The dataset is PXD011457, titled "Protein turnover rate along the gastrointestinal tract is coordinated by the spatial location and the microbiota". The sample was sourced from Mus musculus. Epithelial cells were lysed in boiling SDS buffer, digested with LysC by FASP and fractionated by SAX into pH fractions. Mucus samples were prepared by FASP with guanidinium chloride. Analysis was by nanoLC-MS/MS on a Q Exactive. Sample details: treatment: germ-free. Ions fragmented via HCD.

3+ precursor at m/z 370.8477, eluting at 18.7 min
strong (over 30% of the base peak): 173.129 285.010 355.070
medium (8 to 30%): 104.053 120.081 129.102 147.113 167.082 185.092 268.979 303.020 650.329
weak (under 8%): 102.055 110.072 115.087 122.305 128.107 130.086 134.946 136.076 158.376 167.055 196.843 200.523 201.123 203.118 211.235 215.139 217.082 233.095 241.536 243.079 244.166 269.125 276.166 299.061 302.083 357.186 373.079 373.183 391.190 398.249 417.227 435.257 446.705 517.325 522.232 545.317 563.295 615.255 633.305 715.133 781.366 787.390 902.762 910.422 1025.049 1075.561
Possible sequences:
* SLEMSERMK, 0.99
Modified residues: none; Formula: C44H79N13O16S2; Mass error: +0.3 ppm; From protein: cAMP-dependent protein kinase type II-alpha regulatory subunit (Prkar2a, P12367); Residues: 261-269
Labelled peaks: 102.055 [E immonium]; 104.053 [M immonium]; 129.102 [y1-H2O]; 130.086 [y1-NH3]; 147.113 [y1]; 173.129 [a2]; 201.123 [b2]; 373.183 [internal SER]; 391.190 [y6^2+]; 417.227 [y3-NH3]; 446.705 [y7-H2O^2+]; 563.295 [y4]; 633.305 [y5-NH3]; 650.329 [y5]; 781.366 [y6]; 910.422 [y7]